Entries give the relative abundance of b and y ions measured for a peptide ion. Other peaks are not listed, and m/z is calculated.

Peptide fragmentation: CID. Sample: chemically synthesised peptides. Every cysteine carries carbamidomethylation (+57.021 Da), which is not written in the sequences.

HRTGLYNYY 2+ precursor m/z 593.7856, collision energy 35
182.081;1[y1]  226.622;1[b4^2]  294.167;7[b2]  345.145;11[y2]  364.696;2[b6^2]  395.215;1[b3]  421.717;35[b7^2]  452.236;1[b4]  459.187;2[y3]  503.249;100[b8^2]
565.320;9[b5]  622.251;2[y4]  728.384;10[b6]  735.335;1[y5]  792.356;1[y6]  842.427;20[b7]  893.404;4[y7]  1005.490;4[b8]  1049.505;1[y8]

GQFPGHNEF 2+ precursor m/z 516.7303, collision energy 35
166.086;9[y1]  186.087;32[b2]  295.129;1[y2]  302.130;1[y5^2]  333.156;43[b3]  350.656;2[y6^2]  369.670;2[b7^2]  409.172;2[y3]  424.190;20[y7^2]  430.208;2[b4]
434.191;17[b8^2]  487.230;2[b5]  488.220;3[y8^2]  546.231;1[y4]  603.252;4[y5]  624.289;2[b6]  700.305;100[y6]  738.332;2[b7]  847.373;53[y7]  867.374;19[b8]
975.432;1[y8]

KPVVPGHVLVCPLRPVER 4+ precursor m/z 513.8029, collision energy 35
163.115;1[b3^2]  175.119;1[y1]  202.119;1[y3^2]  219.466;1[y5^3]  226.155;1[b2]  239.147;1[b7^3]  250.645;1[y4^2]  257.161;1[y6^3]  261.176;1[b5^2]  272.169;1[b8^3]
289.512;1[y7^3]  304.162;1[y2]  309.864;1[b9^3]  325.223;1[b3]  328.696;1[y5^2]  342.855;1[y8^3]  342.887;1[b10^3]  358.216;19[b7^2]  375.878;1[y9^3]  385.238;2[y6^2]
396.230;1[b11^3]  403.230;1[y3]  407.750;12[b8^2]  413.573;1[y10^3]  424.292;1[b4]  428.581;1[b12^3]  433.764;1[y7^2]  446.596;2[y11^3]  464.292;4[b9^2]  466.276;1[b13^3]
492.282;7[y12^3]  500.283;2[y4]  513.779;1[y8^2]  513.827;1[b10^2]  521.345;1[b5]  543.640;20[y14^3]  550.661;1[b15^3]  563.313;19[y9^2]  578.366;6[b6]  593.842;1[b11^2]
609.686;5[y16^3]  619.856;63[y10^2]  642.368;100[b12^2]  669.390;37[y11^2]  715.425;4[b7]  737.919;1[y12^2]  766.430;1[y13^2]  769.468;1[y6]  814.956;39[y14^2]  825.487;1[b15^2]
864.491;5[y15^2]  914.025;1[y16^2]  927.577;1[b9]  1238.704;1[y10]

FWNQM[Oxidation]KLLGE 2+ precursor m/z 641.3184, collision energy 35
205.082;25[y2]  318.166;27[y3]  334.155;34[b2]  417.723;1[y7^2]  426.197;3[b6^2]  431.250;5[y4]  448.198;7[b3]  474.745;13[y8^2]  482.739;45[b7^2]  539.281;100[b8^2]
559.345;36[y5]  567.784;50[y9^2]  567.792;50[b9^2]  576.257;14[b4]  706.380;20[y6]  723.292;18[b5]  834.439;14[y7]  851.387;11[b6]  948.482;70[y8]  964.471;78[b7]
1077.555;86[b8]  1134.561;9[y9]  1134.576;9[b9]

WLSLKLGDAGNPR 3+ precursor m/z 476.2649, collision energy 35
175.119;1[y1]  193.611;1[y3^2]  222.122;1[y4^2]  257.640;1[y5^2]  272.172;27[y2]  300.171;18[b2]  315.154;1[y6^2]  371.237;1[b6^2]  386.215;3[y3]  387.203;3[b3]
400.206;3[y8^2]  443.236;8[y4]  457.261;4[b8^2]  492.779;1[b9^2]  500.287;1[b4]  514.273;6[y5]  520.796;17[y10^2]  521.290;17[b10^2]  564.312;100[y11^2]  578.311;1[b11^2]
620.854;28[y12^2]  626.838;2[b12^2]  628.382;1[b5]  629.300;3[y6]  686.322;4[y7]  741.466;1[b6]  798.487;1[b7]  799.406;2[y8]  913.514;1[b8]  927.501;1[y9]
984.551;1[b9]  1041.573;1[b10]

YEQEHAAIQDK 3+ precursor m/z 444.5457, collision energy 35
131.574;1[y2^2]  147.113;9[y1]  252.145;2[y4^2]  262.140;4[y2]  287.663;1[y5^2]  293.113;59[b2]  323.182;2[y6^2]  344.140;21[b5^2]  379.659;11[b6^2]  390.198;8[y3]
391.711;17[y7^2]  415.177;6[b7^2]  421.172;6[b3]  456.233;11[y8^2]  471.719;2[b8^2]  503.282;24[y4]  520.262;100[y9^2]  535.749;2[b9^2]  550.214;1[b4]  574.320;25[y5]
584.783;80[y10^2]  593.262;4[b10^2]  645.357;21[y6]  687.273;5[b5]  758.310;1[b6]  782.416;4[y7]  829.348;3[b7]  911.458;1[y8]  942.432;3[b8]  1070.490;1[b9]

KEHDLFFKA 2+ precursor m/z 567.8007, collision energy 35
218.150;7[y2]  258.145;5[b2]  312.161;1[b5^2]  313.189;1[y5^2]  365.218;9[y3]  385.695;1[b6^2]  395.204;7[b3]  439.232;10[y7^2]  459.229;11[b7^2]  503.753;5[y8^2]
510.231;32[b4]  512.287;8[y4]  523.277;100[b8^2]  623.315;10[b5]  625.371;18[y5]  740.398;6[y6]  770.383;20[b6]  877.457;16[y7]  917.452;51[b7]  1006.499;14[y8]
1045.547;1[b8]

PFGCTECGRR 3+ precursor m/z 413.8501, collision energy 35
166.114;1[y2^2]  175.119;1[y1]  194.624;1[y3^2]  245.128;5[b2]  274.640;5[y4^2]  302.150;1[b3]  331.220;1[y2]  339.161;1[y5^2]  388.242;1[y3]  389.685;2[y6^2]
462.181;1[b4]  469.700;3[y7^2]  498.211;100[y8^2]  533.216;1[b9^2]  548.272;1[y4]  563.228;2[b5]  571.745;50[y9^2]  677.315;1[y5]  692.271;1[b6]  778.362;1[y6]
852.302;1[b7]

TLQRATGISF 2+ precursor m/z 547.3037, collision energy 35
166.086;7[y1]  215.139;5[b2]  253.118;60[y2]  336.195;1[b6^2]  343.198;2[b3]  364.706;1[b7^2]  366.202;2[y3]  421.248;9[b8^2]  423.224;7[y4]  440.238;6[y8^2]
464.764;36[b9^2]  496.780;1[y9^2]  499.299;4[b4]  524.271;8[y5]  570.336;8[b5]  595.309;2[y6]  671.383;20[b6]  728.405;7[b7]  751.410;5[y7]  841.489;100[b8]
879.468;17[y8]  928.521;10[b9]  992.552;1[y9]

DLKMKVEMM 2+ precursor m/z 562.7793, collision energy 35
150.058;1[y1]  229.118;6[b2]  281.099;14[y2]  308.678;1[b5^2]  357.213;3[b3]  358.212;1[b6^2]  384.676;1[y6^2]  410.141;2[y3]  448.724;49[y7^2]  488.254;30[b4]
505.266;100[y8^2]  509.210;3[y4]  616.349;6[b5]  637.305;12[y5]  715.417;8[b6]  768.345;45[y6]  844.460;16[b7]  896.440;14[y7]  975.500;9[b8]  1009.524;1[y8]

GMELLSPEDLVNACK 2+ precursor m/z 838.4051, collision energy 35
307.143;3[y2]  318.112;4[b3]  378.181;3[y3]  410.205;1[y7^2]  431.196;10[b4]  492.223;15[y4]  523.253;1[y9^2]  544.280;21[b5]  566.769;1[y10^2]  591.292;5[y5]
623.311;1[y11^2]  631.312;27[b6]  679.853;3[y12^2]  704.376;3[y6]  728.365;1[b7]  744.374;3[y13^2]  809.894;1[y14^2]  819.403;3[y7]  857.407;1[b8]  948.445;2[y8]
972.434;1[b9]  1045.498;92[y9]  1085.518;4[b10]  1132.530;100[y10]  1184.587;12[b11]  1245.614;16[y11]  1298.630;3[b12]  1358.698;3[y12]  1369.667;5[b13]  1487.741;1[y13]
1529.697;2[b14]